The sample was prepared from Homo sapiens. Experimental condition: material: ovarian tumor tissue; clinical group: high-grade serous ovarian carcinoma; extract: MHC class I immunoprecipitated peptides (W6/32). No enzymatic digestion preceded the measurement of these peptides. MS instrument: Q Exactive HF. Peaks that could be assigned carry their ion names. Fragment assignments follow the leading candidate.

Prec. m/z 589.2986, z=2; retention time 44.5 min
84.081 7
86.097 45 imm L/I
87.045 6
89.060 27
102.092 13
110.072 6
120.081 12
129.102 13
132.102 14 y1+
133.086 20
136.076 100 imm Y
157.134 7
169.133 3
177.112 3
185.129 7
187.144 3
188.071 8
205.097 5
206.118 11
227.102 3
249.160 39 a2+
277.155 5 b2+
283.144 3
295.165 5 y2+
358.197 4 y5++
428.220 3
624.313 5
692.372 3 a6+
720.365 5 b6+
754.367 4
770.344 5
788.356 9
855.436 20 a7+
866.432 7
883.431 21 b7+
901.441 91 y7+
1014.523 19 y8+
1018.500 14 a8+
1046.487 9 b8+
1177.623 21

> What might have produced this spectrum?
YLGERTYYI
Match confidence: confident
Alternatives: none in contention

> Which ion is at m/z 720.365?
The m/z 720.365 peak is b6+, meaning the first 6 residues (YLGERT), charge 1+.